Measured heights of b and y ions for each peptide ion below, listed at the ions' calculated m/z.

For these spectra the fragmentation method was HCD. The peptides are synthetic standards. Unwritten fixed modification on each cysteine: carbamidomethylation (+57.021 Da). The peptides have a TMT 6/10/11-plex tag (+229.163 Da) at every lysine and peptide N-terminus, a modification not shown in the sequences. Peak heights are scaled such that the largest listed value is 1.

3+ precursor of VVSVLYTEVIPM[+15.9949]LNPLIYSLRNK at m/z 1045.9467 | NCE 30
329.239;0.25 (b1)
376.276;0.04 (y1)
428.307;0.21 (b2)
515.339;0.17 (b3)
614.407;0.29 (b4)
723.935;0.08 (y10²⁺)
727.492;0.50 (b5)
759.504;0.04 (y4)
780.477;0.04 (y11²⁺)
890.555;0.33 (b6)
959.063;0.17 (y14²⁺)
991.603;0.12 (b7)
1008.597;0.17 (y15²⁺)
1009.599;0.17 (y6)
1073.119;0.08 (y16²⁺)
1120.645;0.38 (b8)
1122.683;0.12 (y7)
1123.643;0.21 (y17²⁺)
1205.174;0.25 (y18²⁺)
1219.714;0.58 (b9)
1261.716;0.17 (y19²⁺)
1332.820;1.00 (y9)
1354.767;0.17 (y21²⁺)
1404.301;0.08 (y22²⁺)
1446.863;0.12 (y10)
1804.035;0.25 (y13)

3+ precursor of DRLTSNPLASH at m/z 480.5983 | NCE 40
156.077;1.00 (y1)
243.109;0.18 (y2)
251.153;0.04 (b2²⁺)
262.645;0.01 (y5²⁺)
307.695;0.01 (b3²⁺)
314.146;0.05 (y3)
345.197;0.17 (b1)
358.219;0.01 (b4²⁺)
401.735;0.05 (b5²⁺)
427.230;0.02 (y4)
458.756;0.99 (b6²⁺)
501.298;0.02 (b2)
507.283;0.82 (b7²⁺)
524.283;0.03 (y5)
563.825;0.33 (b8²⁺)
599.343;0.15 (b9²⁺)
642.859;0.04 (b10²⁺)
802.462;0.01 (b5)
916.505;0.18 (b6)

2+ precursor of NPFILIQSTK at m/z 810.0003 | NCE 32
344.213;1.00 (b1)
376.276;0.17 (y1)
441.266;0.07 (b2)
477.323;0.14 (y2)
564.355;0.31 (y3)
588.334;0.28 (b3)
638.397;0.08 (y9²⁺)
692.414;0.44 (y4)
701.418;0.44 (b4)
805.498;0.39 (y5)
814.502;0.40 (b5)
918.582;0.49 (y6)
927.586;0.27 (b6)
1031.666;0.18 (y7)
1055.645;0.13 (b7)
1142.677;0.05 (b8)
1178.735;0.06 (y8)
1243.725;0.02 (b9)
1275.787;0.67 (y9)

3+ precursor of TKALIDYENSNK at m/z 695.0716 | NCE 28
331.218;0.02 (b1)
344.742;0.03 (b2²⁺)
376.276;0.12 (y1)
380.260;0.09 (b3²⁺)
436.802;0.34 (b4²⁺)
490.319;0.16 (y2)
492.253;0.01 (y6²⁺)
493.344;0.24 (b5²⁺)
550.858;1.00 (b6²⁺)
577.351;0.20 (y3)
632.389;0.17 (b7²⁺)
688.476;0.01 (b2)
691.394;0.32 (y4)
696.911;0.31 (b8²⁺)
753.932;0.08 (b9²⁺)
759.513;0.02 (b3)
797.448;0.06 (b10²⁺)
820.436;0.12 (y5)
854.470;0.03 (b11²⁺)
872.597;0.04 (b4)
876.998;0.02 (y11²⁺)
983.500;0.20 (y6)
985.681;0.01 (b5)
1098.526;0.10 (y7)
1100.708;0.04 (b6)
1211.611;0.03 (y8)

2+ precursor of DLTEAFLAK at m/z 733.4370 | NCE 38
345.197;1.00 (b1)
376.276;0.72 (y1)
447.313;0.64 (y2)
458.281;0.39 (b2)
559.329;0.28 (b3)
560.397;0.40 (y3)
688.371;0.56 (b4)
707.465;0.33 (y4)
759.409;0.60 (b5)
778.502;0.32 (y5)
906.477;0.48 (b6)
907.545;0.17 (y6)
1008.593;0.18 (y7)
1019.561;0.28 (b7)
1090.598;0.18 (b8)
1121.677;0.14 (y8)

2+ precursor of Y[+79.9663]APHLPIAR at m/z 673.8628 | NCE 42
175.119;1.00 (y1)
246.156;0.11 (y2)
389.678;0.34 (b4²⁺)
446.220;0.11 (b5²⁺)
456.293;0.50 (y4)
473.200;0.40 (b1)
544.237;0.39 (b2)
569.377;0.22 (y5)
641.290;0.05 (b3)
706.436;0.04 (y6)
778.349;0.44 (b4)
803.489;0.26 (y7)
874.526;0.10 (y8)
891.433;0.09 (b5)

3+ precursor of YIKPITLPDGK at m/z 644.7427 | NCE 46
323.192;0.04 (y4²⁺)
376.276;0.11 (y1)
393.234;0.69 (b1)
432.291;0.43 (b3²⁺)
433.297;1.00 (y2)
480.818;0.06 (b4²⁺)
506.318;0.33 (b2)
537.360;0.23 (b5²⁺)
548.324;0.29 (y3)
587.884;0.13 (b6²⁺)
645.377;0.65 (y4)
713.955;0.01 (y9²⁺)
758.461;0.08 (y5)
859.509;0.07 (y6)
863.576;0.13 (b3)
960.628;0.01 (b4)
1069.646;0.06 (y8)
1073.712;0.03 (b5)
1174.760;0.02 (b6)

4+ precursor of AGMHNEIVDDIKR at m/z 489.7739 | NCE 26
175.119;0.03 (y1)
313.668;0.14 (b4²⁺)
323.234;0.25 (y3²⁺)
358.229;0.01 (b2)
370.689;0.15 (b5²⁺)
380.748;0.17 (y4²⁺)
435.210;0.21 (b6²⁺)
438.261;0.02 (y5²⁺)
444.256;0.01 (y9³⁺)
487.795;0.19 (y6²⁺)
489.269;0.20 (b3)
489.942;1.00 (y10³⁺)
491.753;0.10 (b7²⁺)
541.287;0.03 (b8²⁺)
544.337;0.23 (y7²⁺)
598.800;0.07 (b9²⁺)
608.859;0.21 (y8²⁺)
626.328;0.04 (b4)
656.314;0.10 (b10²⁺)
665.880;0.31 (y9²⁺)

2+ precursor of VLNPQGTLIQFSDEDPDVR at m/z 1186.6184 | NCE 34
175.119;0.11 (y1)
274.187;1.00 (y2)
329.239;0.32 (b1)
442.323;0.27 (b2)
486.267;0.87 (y4)
556.366;0.48 (b3)
601.294;0.05 (y5)
653.418;0.02 (b4)
730.337;0.10 (y6)
781.477;0.08 (b5)
838.498;0.03 (b6)
932.396;0.02 (y8)
939.546;0.06 (b7)
1052.630;0.07 (b8)
1079.464;0.03 (y9)
1165.714;0.07 (b9)
1207.523;0.04 (y10)
1293.773;0.04 (b10)
1320.607;0.03 (y11)
1433.691;0.02 (y12)
1642.900;0.02 (b13)
1816.871;0.03 (y16)
1886.970;0.03 (b15)

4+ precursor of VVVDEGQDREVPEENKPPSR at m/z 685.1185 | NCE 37
175.119;0.36 (y1)
329.239;0.29 (b1)
407.261;0.07 (y5²⁺)
428.307;0.21 (b2)
456.257;0.43 (y4)
464.282;0.29 (y6²⁺)
527.375;0.21 (b3)
528.804;0.36 (y7²⁺)
556.307;0.36 (y12³⁺)
614.330;0.07 (b9²⁺)
641.851;0.57 (y9²⁺)
642.402;0.86 (b4)
656.343;0.50 (y15³⁺)
678.852;0.14 (b10²⁺)
691.385;0.14 (y10²⁺)
699.357;1.00 (y16³⁺)
728.386;0.21 (b11²⁺)
755.907;0.14 (y11²⁺)
761.406;0.50 (b16³⁺)
770.722;0.07 (y18³⁺)
771.445;0.21 (b5)
803.745;0.21 (y19³⁺)
828.466;0.07 (b6)
841.433;0.14 (b13²⁺)
855.118;0.21 (b19³⁺)
905.955;0.14 (b14²⁺)
1071.552;0.07 (b8)